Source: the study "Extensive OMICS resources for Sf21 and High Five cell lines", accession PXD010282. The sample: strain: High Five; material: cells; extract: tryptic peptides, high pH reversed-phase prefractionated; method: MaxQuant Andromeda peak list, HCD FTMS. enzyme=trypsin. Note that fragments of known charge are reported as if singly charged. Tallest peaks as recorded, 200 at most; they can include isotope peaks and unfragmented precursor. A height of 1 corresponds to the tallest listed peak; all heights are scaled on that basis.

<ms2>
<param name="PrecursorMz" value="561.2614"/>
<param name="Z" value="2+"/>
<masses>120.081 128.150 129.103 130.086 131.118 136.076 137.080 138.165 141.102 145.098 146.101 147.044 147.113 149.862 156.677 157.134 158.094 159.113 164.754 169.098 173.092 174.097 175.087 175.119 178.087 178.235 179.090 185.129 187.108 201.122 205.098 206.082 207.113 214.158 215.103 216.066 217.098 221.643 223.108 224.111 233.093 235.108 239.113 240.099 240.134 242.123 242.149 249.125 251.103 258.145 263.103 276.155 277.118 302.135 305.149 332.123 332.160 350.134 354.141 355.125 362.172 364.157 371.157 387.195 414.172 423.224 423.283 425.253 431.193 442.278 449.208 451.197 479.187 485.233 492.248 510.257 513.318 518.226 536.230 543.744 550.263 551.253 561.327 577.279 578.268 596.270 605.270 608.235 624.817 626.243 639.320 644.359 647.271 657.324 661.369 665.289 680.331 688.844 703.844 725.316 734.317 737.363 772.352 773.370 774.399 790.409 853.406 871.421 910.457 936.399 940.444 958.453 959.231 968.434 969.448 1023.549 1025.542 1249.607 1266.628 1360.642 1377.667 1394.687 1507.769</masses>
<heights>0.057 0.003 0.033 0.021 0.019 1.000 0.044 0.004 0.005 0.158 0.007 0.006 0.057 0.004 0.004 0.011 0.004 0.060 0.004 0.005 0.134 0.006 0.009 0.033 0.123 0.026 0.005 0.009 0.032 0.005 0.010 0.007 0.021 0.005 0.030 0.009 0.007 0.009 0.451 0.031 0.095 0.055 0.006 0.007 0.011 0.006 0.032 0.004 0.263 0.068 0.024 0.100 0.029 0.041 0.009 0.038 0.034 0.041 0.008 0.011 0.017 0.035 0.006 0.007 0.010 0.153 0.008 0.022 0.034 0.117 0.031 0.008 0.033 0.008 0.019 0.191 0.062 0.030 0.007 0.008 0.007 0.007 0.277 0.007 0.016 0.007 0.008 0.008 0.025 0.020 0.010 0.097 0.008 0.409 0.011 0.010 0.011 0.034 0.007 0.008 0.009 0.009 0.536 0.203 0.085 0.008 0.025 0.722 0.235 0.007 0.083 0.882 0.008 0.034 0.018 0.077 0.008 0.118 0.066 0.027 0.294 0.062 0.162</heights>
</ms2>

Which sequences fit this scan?
YSVDFSFEK
Chance of being right: 99%

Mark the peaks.
136.076 → Imm-Y
958.453 → y8
871.421 → y7
772.352 → y6
223.108 → a2
657.324 → y5
251.103 → b2
510.257 → y4
423.224 → y3
276.155 → y2
233.093 → b2-18
940.444 → y8-18
258.145 → y2-18
159.113 → int. SV-28
120.081 → Imm-F
147.113 → y1
235.108 → int. FS
137.080 → Imm-Y iso1
350.134 → int. DFS
302.135 → int. SVD
332.123 → int. DFS-18
332.160 → b3-18
129.103 → y1-18
187.108 → int. SV
224.111 → a2 iso1
215.103 → int. VD
277.118 → int. FE
853.406 → y7-18
263.103 → int. DF
207.113 → int. FS-28
130.086 → y1-17
492.248 → y4-18
362.172 → int. VDF
639.320 → y5-18
217.098 → int. FS-18
169.098 → int. SV-18
249.125 → int. FE-28

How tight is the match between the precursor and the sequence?
The theoretical value, m/z 561.2611, yields a relative error of +0.5 ppm.

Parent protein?
60S ribosomal protein L27 (LOC113502118, A0A7E5WF28, Trichoplusia ni), residues 85 to 93.